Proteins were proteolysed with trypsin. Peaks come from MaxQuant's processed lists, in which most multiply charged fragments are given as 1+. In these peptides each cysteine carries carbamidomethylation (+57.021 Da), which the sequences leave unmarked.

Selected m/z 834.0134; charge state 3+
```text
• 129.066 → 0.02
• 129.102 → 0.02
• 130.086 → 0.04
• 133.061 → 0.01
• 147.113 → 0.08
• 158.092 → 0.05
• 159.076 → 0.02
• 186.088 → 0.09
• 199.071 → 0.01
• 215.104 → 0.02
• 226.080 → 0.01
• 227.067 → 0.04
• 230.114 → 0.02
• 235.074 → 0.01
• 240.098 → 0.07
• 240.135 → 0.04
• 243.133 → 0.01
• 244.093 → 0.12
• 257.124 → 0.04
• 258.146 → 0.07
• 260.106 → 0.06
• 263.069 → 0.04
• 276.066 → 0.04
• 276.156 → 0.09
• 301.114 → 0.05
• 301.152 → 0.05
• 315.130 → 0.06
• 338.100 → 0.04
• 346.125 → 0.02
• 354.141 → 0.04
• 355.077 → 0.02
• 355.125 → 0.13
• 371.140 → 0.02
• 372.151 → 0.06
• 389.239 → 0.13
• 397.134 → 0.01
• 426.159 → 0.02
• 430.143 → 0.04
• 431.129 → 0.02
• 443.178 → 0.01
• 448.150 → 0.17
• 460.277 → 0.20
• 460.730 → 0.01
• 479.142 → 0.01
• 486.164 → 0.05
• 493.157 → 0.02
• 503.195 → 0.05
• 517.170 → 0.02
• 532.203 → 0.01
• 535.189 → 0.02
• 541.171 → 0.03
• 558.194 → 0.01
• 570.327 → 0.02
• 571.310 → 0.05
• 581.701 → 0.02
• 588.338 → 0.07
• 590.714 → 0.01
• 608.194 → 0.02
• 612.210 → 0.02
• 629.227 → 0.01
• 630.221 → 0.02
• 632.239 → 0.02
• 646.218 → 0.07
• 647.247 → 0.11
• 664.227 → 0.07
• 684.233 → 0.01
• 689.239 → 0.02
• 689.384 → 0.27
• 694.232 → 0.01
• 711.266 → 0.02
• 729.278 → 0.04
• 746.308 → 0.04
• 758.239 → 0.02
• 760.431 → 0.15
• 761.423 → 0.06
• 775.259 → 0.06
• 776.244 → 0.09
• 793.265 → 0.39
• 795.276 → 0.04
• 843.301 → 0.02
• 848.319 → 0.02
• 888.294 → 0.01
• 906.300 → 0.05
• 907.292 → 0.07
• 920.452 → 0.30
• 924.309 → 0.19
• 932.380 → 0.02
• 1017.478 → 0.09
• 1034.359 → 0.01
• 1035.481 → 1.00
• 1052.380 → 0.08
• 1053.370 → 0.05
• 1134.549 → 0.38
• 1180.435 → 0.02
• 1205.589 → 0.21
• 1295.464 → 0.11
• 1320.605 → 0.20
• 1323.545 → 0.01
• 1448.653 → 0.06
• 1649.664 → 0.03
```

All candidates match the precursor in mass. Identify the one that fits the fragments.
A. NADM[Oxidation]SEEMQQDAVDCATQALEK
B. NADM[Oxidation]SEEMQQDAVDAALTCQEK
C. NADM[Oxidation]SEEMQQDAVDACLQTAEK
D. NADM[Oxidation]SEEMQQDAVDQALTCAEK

Option: A; peptide: NADM[Oxidation]SEEMQQDAVDCATQALEK.

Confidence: firm
What each peak is: 147.113 [y1]; 276.156 [y2]; 389.239 [y3]; 460.277 [y4]; 588.338 [y5]; 689.384 [y6]; 760.431 [y7]; 920.452 [y8]; 460.730 [y8^2]; 1035.481 [y9]; 1134.549 [y10]; 1205.589 [y11]; 1320.605 [y12]; 1448.653 [y13]; 186.088 [b2]; 301.114 [b3]; 448.150 [b4]; 535.189 [b5]; 664.227 [b6]; 793.265 [b7]; 924.309 [b8]; 1052.380 [b9]; 1180.435 [b10]; 1295.464 [b11]; 129.102 [y1-H2O]; 130.086 [y1-NH3]; 258.146 [y2-H2O]; 570.327 [y5-H2O]; 571.310 [y5-NH3]; 1017.478 [y9-H2O]; 430.143 [b4-H2O]; 431.129 [b4-NH3]; 517.170 [b5-H2O]; 646.218 [b6-H2O]; 775.259 [b7-H2O]; 776.244 [b7-NH3]; 906.300 [b8-H2O]; 907.292 [b8-NH3]; 1034.359 [b9-H2O]; 158.092 [a2]; 215.104 [internal-VD]; 230.114 [internal-TQ]; 235.074 [internal-M[Oxidation]S]; 243.133 [internal-LE]; 244.093 [internal-QD]; 257.124 [internal-QQ]; 260.106 [internal-MQ]; 263.069 [internal-DM[Oxidation]]; 276.066 [internal-DC]; 301.152 [internal-ATQ]; 315.130 [internal-QDA]; 346.125 [internal-SEE]; 372.151 [internal-QQD]; 479.142 [internal-DM[Oxidation]SE]; 493.157 [internal-M[Oxidation]SEE]; 503.195 [internal-MQQD]